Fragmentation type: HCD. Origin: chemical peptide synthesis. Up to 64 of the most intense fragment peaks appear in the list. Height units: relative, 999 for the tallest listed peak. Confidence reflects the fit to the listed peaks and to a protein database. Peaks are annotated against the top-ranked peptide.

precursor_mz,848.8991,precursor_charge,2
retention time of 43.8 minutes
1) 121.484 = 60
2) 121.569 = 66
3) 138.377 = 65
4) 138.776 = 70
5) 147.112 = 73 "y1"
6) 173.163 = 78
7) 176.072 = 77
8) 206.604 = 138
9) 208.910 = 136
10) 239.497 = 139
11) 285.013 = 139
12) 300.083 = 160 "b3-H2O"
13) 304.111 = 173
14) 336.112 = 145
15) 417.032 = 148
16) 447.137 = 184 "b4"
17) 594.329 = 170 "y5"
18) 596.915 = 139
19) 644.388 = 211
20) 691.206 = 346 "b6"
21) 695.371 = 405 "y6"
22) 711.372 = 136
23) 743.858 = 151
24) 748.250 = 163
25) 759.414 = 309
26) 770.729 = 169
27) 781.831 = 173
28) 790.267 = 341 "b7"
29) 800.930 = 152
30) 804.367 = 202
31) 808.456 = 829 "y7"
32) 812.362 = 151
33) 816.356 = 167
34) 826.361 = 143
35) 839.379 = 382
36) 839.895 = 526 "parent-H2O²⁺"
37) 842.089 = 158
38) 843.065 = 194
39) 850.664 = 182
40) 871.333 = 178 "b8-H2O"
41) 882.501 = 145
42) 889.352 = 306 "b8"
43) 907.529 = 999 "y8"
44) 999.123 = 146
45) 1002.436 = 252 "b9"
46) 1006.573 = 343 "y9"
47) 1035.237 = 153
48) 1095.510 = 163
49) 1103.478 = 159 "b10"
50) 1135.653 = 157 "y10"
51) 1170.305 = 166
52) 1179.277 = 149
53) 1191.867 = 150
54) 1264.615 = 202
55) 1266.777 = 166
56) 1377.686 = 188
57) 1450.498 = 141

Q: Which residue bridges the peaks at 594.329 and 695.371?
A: The difference is 101.042, which corresponds to threonine (T), residue mass 101.048.

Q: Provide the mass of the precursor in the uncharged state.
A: Applying (m/z − 1.00728) × 2 yields 1695.784 Da.

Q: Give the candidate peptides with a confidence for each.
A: DSDEDEVVLTQTFAK
Confidence in the match: 99%

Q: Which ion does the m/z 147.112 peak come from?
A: m/z 147.112 represents y1, namely the last residue (K), charge 1+.